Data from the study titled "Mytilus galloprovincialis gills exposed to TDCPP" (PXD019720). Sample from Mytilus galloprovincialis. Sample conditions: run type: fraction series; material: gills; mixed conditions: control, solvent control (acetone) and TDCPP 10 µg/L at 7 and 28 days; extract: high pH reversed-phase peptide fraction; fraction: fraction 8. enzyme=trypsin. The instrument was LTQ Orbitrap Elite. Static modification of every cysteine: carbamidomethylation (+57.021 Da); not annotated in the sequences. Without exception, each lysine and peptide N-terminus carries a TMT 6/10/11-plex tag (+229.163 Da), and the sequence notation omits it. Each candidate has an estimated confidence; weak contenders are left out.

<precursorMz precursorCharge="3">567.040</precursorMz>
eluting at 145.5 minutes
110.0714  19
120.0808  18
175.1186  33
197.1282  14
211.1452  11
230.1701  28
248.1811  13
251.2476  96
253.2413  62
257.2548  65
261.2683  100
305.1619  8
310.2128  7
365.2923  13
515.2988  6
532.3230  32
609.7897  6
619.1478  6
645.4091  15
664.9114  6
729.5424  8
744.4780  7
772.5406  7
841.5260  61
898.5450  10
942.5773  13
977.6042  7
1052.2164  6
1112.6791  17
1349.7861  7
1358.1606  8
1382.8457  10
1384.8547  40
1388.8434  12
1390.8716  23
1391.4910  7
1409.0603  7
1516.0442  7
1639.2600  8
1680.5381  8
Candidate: KGITPVLPIFR, 99%
Modifications: only the fixed ones
Chemical formula: C76[13C]8H141N17[15N]2O17
Calculated monoisotopic mass: 1698.0962 Da
Share of listed intensity explained: 30%
Bonds covered: 7 of 10
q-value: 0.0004
Explained peaks: F immonium (120.0808), y1+ (175.1186), cleaved tag (230.1701), y2-NH3+ (305.1619), int. PVL (310.2128), y4-NH3+ (515.2988), y4+ (532.3230), y5+ (645.4091), a3+ (729.5424), y6+ (744.4780), y7+ (841.5260), y8+ (942.5773), y10+ (1112.6791)